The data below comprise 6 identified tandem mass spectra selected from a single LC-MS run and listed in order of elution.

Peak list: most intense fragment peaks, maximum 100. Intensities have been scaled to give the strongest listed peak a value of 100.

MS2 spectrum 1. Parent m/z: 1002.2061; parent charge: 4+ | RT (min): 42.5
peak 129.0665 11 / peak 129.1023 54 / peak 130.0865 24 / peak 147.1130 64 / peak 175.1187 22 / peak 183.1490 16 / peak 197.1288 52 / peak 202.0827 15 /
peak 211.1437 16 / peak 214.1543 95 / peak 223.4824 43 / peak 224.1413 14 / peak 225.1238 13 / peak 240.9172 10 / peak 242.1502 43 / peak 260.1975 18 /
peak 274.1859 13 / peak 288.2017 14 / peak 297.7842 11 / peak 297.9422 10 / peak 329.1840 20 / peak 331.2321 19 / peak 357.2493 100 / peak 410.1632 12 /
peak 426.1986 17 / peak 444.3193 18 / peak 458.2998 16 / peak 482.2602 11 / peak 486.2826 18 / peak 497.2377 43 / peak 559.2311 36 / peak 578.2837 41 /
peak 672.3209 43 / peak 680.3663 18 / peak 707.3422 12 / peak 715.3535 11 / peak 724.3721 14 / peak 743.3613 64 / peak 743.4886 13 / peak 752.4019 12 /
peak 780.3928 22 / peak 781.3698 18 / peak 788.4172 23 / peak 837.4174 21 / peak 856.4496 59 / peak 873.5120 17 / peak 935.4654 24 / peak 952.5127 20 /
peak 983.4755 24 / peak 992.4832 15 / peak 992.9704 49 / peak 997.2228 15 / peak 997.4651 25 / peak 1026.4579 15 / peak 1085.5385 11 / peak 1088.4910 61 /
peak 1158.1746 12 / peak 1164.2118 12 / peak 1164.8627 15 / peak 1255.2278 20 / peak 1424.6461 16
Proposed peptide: QLSNANIGQSPHTDDHSDTDHEEDRDNQQFLTPIK picked at isotope +3 (fairly high)
PTMs: none | Formula: C165H252N52O65 | Bonds covered: 11 of 34 | Organism: Mus musculus
What each peak is: y1-H2O+ at 129.10, y1-NH3+ at 130.09, y1+ at 147.11, PI-CO internal at 183.15, SN internal at 202.08, PI internal at 211.14, a2+ at 214.15, b2-H2O+ at 224.14, b2-NH3+ at 225.12, b2+ at 242.15, y2+ at 260.20, b3+ at 329.18, y3+ at 357.25, b4-NH3+ at 426.20, y4+ at 458.30, b5-NH3+ at 497.24, y14+++ at 578.28, y11++ at 680.37, b7-NH3+ at 724.37, b8-H2O+ at 780.39, b8-NH3+ at 781.37, y15++ at 935.47, y16++ at 992.97, y26+++ at 1026.46

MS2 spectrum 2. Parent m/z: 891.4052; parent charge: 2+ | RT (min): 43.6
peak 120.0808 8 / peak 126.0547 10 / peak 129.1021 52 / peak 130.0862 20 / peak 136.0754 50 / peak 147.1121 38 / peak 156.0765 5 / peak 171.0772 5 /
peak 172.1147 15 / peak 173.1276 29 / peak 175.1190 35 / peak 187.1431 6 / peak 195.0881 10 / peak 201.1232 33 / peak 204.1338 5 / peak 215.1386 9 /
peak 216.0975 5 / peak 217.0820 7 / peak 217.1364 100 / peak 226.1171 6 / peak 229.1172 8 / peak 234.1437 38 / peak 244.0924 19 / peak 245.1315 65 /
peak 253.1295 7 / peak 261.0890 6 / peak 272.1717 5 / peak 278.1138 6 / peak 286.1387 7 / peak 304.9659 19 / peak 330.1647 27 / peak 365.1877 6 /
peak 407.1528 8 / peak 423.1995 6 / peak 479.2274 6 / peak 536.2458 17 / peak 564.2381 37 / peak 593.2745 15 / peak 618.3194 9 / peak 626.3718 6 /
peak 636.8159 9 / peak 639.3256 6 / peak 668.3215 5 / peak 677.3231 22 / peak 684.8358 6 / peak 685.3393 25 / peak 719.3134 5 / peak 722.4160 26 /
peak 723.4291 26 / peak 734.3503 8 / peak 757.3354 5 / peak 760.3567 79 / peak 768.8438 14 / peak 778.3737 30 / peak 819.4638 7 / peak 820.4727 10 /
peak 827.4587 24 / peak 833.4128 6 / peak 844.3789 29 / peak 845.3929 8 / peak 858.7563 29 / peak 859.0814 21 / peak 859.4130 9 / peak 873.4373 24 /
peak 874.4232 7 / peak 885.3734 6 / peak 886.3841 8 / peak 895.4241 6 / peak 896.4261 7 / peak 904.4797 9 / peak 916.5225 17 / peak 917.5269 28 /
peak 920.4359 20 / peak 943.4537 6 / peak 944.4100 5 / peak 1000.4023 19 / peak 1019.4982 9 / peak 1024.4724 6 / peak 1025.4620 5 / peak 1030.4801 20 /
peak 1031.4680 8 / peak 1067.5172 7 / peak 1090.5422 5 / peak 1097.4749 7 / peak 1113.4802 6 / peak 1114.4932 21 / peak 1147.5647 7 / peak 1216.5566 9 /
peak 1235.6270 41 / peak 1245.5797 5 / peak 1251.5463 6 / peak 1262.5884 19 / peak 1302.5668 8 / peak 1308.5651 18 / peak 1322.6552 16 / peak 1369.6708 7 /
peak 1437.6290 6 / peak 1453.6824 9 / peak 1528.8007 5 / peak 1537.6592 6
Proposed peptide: MIVEGHLDEYNNMSK picked at isotope +2 (high)
PTMs: none | Formula: C75H118N20O26S2 | Bonds covered: 10 of 14
What each peak is: y1-H2O+ at 129.10, y1-NH3+ at 130.09, immonium Y at 136.08, y1+ at 147.11, a2+ at 217.14, y2+ at 234.14, b2+ at 245.13, VEG internal at 286.14, y3+ at 365.19, EYN internal at 407.15, VEGH internal at 423.20, y4+ at 479.23, y5+ at 593.27, y7+ at 885.37, y7+ iso1 at 886.38, b8+ at 895.42, b8+ iso1 at 896.43, y8+ at 1000.40, b9+ at 1024.47, y9+ at 1113.48, y9+ iso1 at 1114.49

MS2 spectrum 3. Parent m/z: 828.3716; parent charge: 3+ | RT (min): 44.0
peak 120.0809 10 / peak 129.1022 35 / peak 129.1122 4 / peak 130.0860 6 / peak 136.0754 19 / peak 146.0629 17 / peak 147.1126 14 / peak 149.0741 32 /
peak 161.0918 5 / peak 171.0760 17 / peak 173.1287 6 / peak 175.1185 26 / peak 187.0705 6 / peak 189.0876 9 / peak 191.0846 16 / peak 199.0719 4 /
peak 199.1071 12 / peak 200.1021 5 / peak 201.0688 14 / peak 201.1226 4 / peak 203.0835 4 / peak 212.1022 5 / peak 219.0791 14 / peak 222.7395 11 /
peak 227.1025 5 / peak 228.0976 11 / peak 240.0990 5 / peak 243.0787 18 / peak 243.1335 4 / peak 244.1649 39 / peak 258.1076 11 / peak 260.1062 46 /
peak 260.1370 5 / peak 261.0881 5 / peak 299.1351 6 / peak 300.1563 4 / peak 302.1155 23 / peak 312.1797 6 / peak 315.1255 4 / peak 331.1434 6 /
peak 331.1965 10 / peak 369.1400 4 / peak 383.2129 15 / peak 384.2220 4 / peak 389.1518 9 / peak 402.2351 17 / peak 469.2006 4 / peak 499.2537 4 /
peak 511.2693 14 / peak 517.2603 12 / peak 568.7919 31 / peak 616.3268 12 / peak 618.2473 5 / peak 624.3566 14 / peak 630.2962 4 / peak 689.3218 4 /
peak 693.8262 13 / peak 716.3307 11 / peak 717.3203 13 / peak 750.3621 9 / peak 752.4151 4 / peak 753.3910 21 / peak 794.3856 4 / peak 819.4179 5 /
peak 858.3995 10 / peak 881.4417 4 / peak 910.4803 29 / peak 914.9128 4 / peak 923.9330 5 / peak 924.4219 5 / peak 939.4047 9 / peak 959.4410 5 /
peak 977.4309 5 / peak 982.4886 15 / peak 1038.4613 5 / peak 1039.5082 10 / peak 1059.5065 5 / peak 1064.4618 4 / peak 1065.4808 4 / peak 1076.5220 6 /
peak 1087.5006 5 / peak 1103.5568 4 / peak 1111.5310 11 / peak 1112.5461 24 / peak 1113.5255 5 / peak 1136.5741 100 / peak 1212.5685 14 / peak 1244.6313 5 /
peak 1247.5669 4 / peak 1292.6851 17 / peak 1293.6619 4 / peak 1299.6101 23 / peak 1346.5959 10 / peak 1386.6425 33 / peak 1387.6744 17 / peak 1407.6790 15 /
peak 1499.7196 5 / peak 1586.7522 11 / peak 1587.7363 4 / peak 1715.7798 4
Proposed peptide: MSTSGTAMESLSSTETQHVDASPK picked at isotope +1 (high)
PTMs: none | Formula: C99H164N28O42S2 | Bonds covered: 20 of 23 | Organism: Mus musculus
What each peak is: y1-H2O+ at 129.10, y1-NH3+ at 130.09, y1+ at 147.11, a2+ at 191.08, b2-H2O+ at 201.07, b2+ at 219.08, y2+ at 244.16, y6-NH3++ at 300.16, b3-H2O+ at 302.12, y3+ at 331.20, y4-H2O+ at 384.22, b4-H2O+ at 389.15, y4+ at 402.24, y5-H2O+ at 499.25, y5+ at 517.26, y6+ at 616.33, b7-H2O+ at 618.25, y13++ at 693.83, y14++ at 750.36, y7+ at 753.39, y16++ at 858.40, y8+ at 881.44, y17-H2O++ at 914.91, y17++ at 923.93, y18++ at 959.44, y9+ at 982.49, y20++ at 1038.46, y10+ at 1111.53, y11+ at 1212.57, y12+ at 1299.61, y13+ at 1386.64, y14+ at 1499.72, y15+ at 1586.75, y16+ at 1715.78

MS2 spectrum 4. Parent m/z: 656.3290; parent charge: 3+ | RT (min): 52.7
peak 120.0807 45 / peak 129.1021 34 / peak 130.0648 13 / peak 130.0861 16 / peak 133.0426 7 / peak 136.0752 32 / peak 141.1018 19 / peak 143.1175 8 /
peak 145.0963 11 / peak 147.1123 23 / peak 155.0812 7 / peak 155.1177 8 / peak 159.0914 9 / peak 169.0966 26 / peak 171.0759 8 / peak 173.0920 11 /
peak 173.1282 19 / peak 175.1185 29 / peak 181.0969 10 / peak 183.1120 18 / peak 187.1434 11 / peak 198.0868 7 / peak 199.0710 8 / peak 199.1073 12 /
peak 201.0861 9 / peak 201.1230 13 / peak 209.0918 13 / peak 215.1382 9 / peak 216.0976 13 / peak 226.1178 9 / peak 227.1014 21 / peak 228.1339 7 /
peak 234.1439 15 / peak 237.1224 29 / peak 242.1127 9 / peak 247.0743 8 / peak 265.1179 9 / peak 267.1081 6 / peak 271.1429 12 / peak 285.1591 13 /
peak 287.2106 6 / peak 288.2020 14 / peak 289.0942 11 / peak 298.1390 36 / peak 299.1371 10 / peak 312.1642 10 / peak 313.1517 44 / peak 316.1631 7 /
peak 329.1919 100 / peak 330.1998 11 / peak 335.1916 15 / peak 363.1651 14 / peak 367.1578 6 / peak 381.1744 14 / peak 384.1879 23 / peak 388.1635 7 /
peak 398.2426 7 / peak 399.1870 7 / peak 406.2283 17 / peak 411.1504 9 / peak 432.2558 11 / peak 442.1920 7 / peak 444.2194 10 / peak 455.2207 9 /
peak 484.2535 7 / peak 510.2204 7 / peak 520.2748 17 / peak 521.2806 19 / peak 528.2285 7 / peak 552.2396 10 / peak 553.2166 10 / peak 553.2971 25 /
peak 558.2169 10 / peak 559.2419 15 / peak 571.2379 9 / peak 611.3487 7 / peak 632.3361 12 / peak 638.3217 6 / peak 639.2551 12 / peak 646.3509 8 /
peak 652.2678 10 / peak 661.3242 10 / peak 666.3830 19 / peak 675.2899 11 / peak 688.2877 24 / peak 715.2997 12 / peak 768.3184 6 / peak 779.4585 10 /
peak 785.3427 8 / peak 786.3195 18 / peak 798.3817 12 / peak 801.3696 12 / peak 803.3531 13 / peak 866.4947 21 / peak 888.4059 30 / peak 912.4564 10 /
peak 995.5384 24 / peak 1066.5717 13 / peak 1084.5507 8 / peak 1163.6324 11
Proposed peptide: QSDKESQPAESLLFATSK picked at isotope +1 (high)
PTMs: none | Formula: C84H136N22O32 | Bonds covered: 13 of 17 | Organism: Mus musculus
What each peak is: immonium F at 120.08, y1-H2O+ at 129.10, y1-NH3+ at 130.09, y1+ at 147.11, b2-H2O+ at 198.09, b2-NH3+ at 199.07, b2+ at 216.10, y2+ at 234.14, PAE internal at 298.14, SQP internal at 313.15, y3+ at 335.19, SQPA internal at 384.19, y4+ at 406.23, b4-NH3+ at 442.19, y5+ at 553.30, b5-NH3+ at 571.24, y12++ at 646.35, y6+ at 666.38, b6+ at 675.29, y7+ at 779.46, b7-H2O+ at 785.34, b7-NH3+ at 786.32, b7+ at 803.35, y8+ at 866.49, y9+ at 995.54, y10+ at 1066.57, y11+ at 1163.63

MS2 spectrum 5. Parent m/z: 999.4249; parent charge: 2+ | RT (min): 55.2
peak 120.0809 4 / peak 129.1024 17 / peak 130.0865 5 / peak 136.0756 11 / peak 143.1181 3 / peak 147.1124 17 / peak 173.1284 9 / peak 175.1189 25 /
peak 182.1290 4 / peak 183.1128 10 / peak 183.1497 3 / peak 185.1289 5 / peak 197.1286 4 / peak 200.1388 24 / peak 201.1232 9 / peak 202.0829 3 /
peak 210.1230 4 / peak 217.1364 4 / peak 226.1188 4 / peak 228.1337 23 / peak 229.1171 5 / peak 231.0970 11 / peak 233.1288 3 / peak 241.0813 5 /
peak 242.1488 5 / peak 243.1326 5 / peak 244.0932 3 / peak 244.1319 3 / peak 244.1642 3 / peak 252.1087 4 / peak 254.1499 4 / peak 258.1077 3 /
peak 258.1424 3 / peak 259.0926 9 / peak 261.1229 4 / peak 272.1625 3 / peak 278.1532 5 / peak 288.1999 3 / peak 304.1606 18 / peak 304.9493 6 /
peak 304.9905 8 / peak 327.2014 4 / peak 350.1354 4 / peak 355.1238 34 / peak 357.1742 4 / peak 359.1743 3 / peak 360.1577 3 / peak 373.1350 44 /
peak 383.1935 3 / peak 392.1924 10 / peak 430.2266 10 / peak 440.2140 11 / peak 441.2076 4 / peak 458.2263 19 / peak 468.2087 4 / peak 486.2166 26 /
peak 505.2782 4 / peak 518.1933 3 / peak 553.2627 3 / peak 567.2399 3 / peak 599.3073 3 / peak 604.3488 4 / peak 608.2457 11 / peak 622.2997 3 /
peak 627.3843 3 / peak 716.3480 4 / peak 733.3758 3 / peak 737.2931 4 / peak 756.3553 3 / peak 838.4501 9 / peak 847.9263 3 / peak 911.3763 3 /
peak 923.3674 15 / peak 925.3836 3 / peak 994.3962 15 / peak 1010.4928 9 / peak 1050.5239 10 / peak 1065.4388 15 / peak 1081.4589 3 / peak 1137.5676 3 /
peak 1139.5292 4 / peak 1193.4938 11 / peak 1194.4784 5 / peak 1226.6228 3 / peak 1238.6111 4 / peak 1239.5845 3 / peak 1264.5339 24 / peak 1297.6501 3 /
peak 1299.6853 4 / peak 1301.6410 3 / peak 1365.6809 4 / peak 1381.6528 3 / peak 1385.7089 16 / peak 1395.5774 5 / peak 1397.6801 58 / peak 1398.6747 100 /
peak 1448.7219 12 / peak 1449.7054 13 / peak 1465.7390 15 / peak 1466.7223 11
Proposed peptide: GLTESNMAQAAWESGC[Carbamidomethyl]ER picked at isotope +1 (high)
PTMs: carbamidomethylation on C16 | Formula: C80H125N25O31S2 | Bonds covered: 11 of 17 | Organism: Mus musculus
What each peak is: a2+ at 143.12, y1+ at 175.12, a3+ at 244.16, b3-H2O+ at 254.15, b3+ at 272.16, y2+ at 304.16, b4-H2O+ at 383.19, y5+ at 608.25, y6+ at 737.29, y7+ at 923.37, y8+ at 994.40, y9+ at 1065.44, y10+ at 1193.49, y11+ at 1264.53, y12+ at 1395.58

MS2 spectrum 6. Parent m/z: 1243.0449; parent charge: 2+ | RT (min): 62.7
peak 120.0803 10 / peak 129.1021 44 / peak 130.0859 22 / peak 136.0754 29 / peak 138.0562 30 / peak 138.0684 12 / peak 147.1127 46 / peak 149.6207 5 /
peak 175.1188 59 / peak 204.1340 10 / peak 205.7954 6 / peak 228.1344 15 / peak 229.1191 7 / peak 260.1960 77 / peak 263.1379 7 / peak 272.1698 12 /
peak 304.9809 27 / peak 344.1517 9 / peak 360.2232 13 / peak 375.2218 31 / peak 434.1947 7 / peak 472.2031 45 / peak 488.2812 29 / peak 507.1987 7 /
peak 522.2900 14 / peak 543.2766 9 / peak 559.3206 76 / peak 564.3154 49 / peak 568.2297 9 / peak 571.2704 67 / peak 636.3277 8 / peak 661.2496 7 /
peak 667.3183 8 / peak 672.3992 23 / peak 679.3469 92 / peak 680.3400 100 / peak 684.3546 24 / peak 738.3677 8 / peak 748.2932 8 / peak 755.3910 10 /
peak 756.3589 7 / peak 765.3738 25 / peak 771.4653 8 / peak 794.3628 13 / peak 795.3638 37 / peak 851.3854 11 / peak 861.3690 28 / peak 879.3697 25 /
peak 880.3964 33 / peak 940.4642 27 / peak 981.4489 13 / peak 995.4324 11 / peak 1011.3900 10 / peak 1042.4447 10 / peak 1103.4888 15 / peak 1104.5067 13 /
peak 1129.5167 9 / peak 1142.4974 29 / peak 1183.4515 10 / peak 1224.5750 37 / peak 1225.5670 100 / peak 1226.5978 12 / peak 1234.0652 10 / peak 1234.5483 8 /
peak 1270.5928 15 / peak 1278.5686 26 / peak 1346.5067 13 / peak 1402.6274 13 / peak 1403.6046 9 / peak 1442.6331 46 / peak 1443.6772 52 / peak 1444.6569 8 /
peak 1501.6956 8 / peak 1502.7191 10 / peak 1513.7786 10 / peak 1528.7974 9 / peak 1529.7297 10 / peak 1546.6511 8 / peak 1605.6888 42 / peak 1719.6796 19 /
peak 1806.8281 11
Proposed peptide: YN[Deamidated]GTGGQSIYGDKFDDENFDLK picked at isotope +1 (fairly high)
PTMs: deamidation on N2 | Formula: C109H154N26O41 | Bonds covered: 13 of 21 | Organism: Mus musculus
What each peak is: immonium F at 120.08, y1-H2O+ at 129.10, y1-NH3+ at 130.09, immonium Y at 136.08, y1+ at 147.11, y2+ at 260.20, TGGQ internal at 344.15, y3+ at 375.22, y4+ at 522.29, y5+ at 636.33, b7-H2O+ at 661.25, b8-H2O+ at 748.29, y6+ at 765.37, y13-H2O++ at 794.36, y14-NH3++ at 851.39, b9-H2O+ at 861.37, b9+ at 879.37, y7+ at 880.40, y8+ at 995.43, b10+ at 1042.44, y20++ at 1103.49, y9+ at 1142.50, y10+ at 1270.59, y12+ at 1442.63, y13+ at 1605.69, b16+ at 1719.68

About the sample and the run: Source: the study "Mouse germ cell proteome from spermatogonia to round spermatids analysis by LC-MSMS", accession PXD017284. The biological material was derived from Mus musculus. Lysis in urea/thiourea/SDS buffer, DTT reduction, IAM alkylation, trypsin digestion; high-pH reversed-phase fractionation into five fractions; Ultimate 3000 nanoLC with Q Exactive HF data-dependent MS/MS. The sample: material: male germ cells; time: round spermatids; fraction: fraction 1. The proteins had been digested by trypsin. Setup: Q Exactive HF, HCD.